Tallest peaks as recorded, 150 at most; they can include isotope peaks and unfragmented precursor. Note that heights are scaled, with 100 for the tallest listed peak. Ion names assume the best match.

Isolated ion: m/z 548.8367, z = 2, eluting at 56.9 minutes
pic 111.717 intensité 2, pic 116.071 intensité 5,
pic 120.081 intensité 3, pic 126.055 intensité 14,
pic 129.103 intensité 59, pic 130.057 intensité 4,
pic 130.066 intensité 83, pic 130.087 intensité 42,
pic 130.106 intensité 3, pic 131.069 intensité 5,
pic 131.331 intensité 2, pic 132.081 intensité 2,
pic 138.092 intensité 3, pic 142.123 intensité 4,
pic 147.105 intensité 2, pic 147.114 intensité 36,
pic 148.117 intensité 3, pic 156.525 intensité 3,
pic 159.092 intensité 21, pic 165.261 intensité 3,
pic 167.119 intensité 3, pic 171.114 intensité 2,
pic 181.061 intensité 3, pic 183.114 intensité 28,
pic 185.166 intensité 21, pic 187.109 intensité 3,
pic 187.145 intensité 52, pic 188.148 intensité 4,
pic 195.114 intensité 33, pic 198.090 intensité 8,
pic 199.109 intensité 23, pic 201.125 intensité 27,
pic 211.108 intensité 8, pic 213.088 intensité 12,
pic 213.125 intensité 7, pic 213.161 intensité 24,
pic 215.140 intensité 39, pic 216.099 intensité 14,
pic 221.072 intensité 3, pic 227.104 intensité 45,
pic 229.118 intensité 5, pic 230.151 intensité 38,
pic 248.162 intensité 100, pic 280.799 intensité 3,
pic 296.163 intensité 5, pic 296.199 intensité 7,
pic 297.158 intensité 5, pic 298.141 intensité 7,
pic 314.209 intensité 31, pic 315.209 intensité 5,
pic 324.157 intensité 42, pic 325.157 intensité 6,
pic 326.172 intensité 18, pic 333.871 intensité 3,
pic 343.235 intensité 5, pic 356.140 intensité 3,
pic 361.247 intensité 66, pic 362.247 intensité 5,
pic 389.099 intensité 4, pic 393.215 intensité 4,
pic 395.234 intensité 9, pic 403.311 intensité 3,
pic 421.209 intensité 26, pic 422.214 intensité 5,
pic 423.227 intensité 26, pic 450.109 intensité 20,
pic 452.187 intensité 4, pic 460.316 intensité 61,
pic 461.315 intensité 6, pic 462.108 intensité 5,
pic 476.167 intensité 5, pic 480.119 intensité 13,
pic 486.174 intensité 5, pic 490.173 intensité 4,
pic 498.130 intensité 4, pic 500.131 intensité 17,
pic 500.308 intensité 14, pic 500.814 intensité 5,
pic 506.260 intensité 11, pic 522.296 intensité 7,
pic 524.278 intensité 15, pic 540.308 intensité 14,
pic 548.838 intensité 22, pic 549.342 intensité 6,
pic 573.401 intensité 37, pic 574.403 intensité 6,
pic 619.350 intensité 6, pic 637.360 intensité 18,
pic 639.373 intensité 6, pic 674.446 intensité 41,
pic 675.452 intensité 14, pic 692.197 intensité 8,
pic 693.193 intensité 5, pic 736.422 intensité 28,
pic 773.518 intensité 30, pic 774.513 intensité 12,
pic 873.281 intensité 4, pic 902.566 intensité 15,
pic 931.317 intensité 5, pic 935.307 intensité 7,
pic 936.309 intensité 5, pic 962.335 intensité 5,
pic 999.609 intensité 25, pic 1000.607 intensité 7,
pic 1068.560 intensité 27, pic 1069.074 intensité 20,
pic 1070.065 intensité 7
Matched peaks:
147.114	y1 +K
248.162	y2 +T
361.247	y3 +L
460.316	y4 +V
573.401	y5 +L
674.446	y6 +T
773.518	y7 +V
902.566	y8 +E
999.609	y9 +P
500.308	y9++
195.114	b2 +PP
324.157	b3 +E
423.227	b4 +V
524.278	b5 +T
637.360	b6 +L
736.422	b7 +V
129.103	y1-H2O
130.087	y1-NH3
230.151	y2-H2O
343.235	y3-H2O
506.260	b5-H2O
619.350	b6-H2O
167.119	a2
296.163	a3
395.234	a4
548.838	precursor++
183.114	int(VT-H2O)
185.166	int(LV-CO)
187.145	int(TL-CO)
199.109	int(PE-CO)
201.125	int(VT)
211.108	int(EV-H2O)
213.161	int(LV)
215.140	int(TL)
227.104	int(PE)
229.118	int(EV)
296.199	int(VTL-H2O)
314.209	int(VTL)
326.172	int(PEV)
540.308	int(PEVTL)
639.373	int(PEVTLV)
148.117	y1 isotope
188.148	int(TL-CO) isotope
315.209	int(VTL) isotope
325.157	b3 isotope
362.247	y3 isotope
461.315	y4 isotope
500.814	y9++ isotope
549.342	precursor++ isotope
574.403	y5 isotope
675.452	y6 isotope
1000.607	y9 isotope
Candidate: PPEVTLVLTK
Confidence: confident
Molecular formula: C51H89N11O15; Precursor error: +4.5 ppm; Bond coverage: 9 of 9; Organism: Homo sapiens; Neutral mass: 1095.659 Da; Order not fixed by the main ion series: none

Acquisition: This one is from Homo sapiens. The fragments were produced by HCD.